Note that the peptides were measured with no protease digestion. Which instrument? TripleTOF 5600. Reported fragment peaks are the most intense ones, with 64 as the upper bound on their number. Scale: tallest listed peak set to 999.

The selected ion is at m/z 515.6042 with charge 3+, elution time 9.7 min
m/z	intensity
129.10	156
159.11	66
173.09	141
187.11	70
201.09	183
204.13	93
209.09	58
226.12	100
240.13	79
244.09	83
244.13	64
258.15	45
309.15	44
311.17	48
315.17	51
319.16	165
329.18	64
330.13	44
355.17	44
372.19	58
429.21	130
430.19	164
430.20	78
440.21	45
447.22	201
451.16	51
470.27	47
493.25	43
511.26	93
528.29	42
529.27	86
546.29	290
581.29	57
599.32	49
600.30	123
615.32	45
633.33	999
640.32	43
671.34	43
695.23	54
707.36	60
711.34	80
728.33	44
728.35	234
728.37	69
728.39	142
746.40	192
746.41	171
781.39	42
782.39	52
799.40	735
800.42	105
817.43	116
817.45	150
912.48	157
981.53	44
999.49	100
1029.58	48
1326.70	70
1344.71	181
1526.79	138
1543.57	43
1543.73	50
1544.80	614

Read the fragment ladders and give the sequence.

The precursor sits at m/z 515.6042 with charge 3+, so the neutral mass is 1543.791 Da.

The y ions, taken from the C-terminus, build up from water plus a proton (19.018):
y2 204.13: +185.11 = tentatively G + K, order unknown
y3 319.16: +115.03 = D
y4 447.22: +128.06 = Q
y5 546.29: +99.07 = V
y6 633.33: +87.04 = S
y7 746.40: +113.07 = L/I
y8 817.43: +71.03 = A
y? 1344.71: +527.28 = a gap, not read here
Spacing between the final y ion and MH+: 200.09 = tentatively A + E, order unknown

Series: b; read from: N-terminus; start: a proton (1.007):
b2 201.09: +200.08 = tentatively A + E, order unknown
b3 330.13: +129.04 = E
b5 529.27: +199.14 = tentatively A + K, order unknown
b6 600.30: +71.03 = A
b7 728.35: +128.05 = Q
b8 799.40: +71.05 = A
b9 912.48: +113.08 = L/I
b10 999.49: +87.01 = S

These steps get as far as <gap 200.08>E<gap 199.14>AQALSVQD<gap 185.11>, leaving the gaps open. Each L may be isoleucine.

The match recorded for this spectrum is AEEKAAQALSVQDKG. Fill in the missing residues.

200.08: AE, 200.080 by calculation
199.14: KA, 199.132 by calculation
185.11: KG, 185.116 by calculation
The whole peptide comes to 1543.784 Da, against 1543.791 measured.

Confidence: near certain, 99%
Marked peaks:
| m/z | ion |
|---|---|
| 173.09 | a2 |
| 187.11 | y2-NH3 |
| 201.09 | b2 |
| 204.13 | y2 |
| 240.13 | int. EK-H2O |
| 244.09 | int. QD |
| 244.13 | int. DK |
| 258.15 | int. EK |
| 315.17 | int. SVQ |
| 319.16 | y3 |
| 329.18 | int. EKA |
| 330.13 | b3 |
| 372.19 | int. QDK |
| 429.21 | y4-H2O |
| 430.19 | y4-NH3 |
| 440.21 | b4-H2O |
| 447.22 | y4 |
| 511.26 | b5-H2O |
| 529.27 | b5 |
| 546.29 | y5 |
| 599.32 | y12-H2O(2+) |
| 600.30 | b6 |
| 615.32 | y6-H2O |
| 633.33 | y6 |
| 671.34 | b13(2+) |
| 711.34 | b7-NH3 |
| 728.35 | b7 |
| 728.37 | y14-H2O(2+) |
| 728.39 | y7-H2O |
| 746.40 | y7 |
| 781.39 | b8-H2O |
| 799.40 | b8 |
| 800.42 | y8-NH3 |
| 817.43 | y8 |
| 912.48 | b9 |
| 999.49 | b10 |
| 1326.70 | y13-H2O |
| 1344.71 | y13 |
| 1544.80 | prec |